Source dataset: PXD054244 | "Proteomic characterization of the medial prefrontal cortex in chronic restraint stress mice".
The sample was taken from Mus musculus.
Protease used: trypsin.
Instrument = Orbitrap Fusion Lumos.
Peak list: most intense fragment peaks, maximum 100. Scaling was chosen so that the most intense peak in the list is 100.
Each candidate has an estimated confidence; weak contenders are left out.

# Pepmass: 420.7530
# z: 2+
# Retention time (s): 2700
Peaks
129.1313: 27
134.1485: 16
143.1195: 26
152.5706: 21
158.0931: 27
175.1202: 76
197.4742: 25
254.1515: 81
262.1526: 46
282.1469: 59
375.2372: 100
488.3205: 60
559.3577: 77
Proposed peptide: (-17.03)-QGIALLSR
How sure: 99%
Mods: cyclisation to pyroglutamate on the N-terminus | Theoretical neutral mass: 839.4865 Da | Mass error: +5.9 ppm | Matched intensity: 82% | Bonds covered: 5 of 7 | Source protein: Sorting nexin-30 (Snx30, Q8CE50) | Position in protein: 214-221 | Species: Mus musculus | Observed mass: 839.491 Da | Residues the ladder does not order: Q1-I3
Peaks accounted for: 175.1202 [y1], 262.1526 [y2], 375.2372 [y3], 488.3205 [y4], 559.3577 [y5], 282.1469 [b3], 158.0931 [y1-NH3], 254.1515 [a3]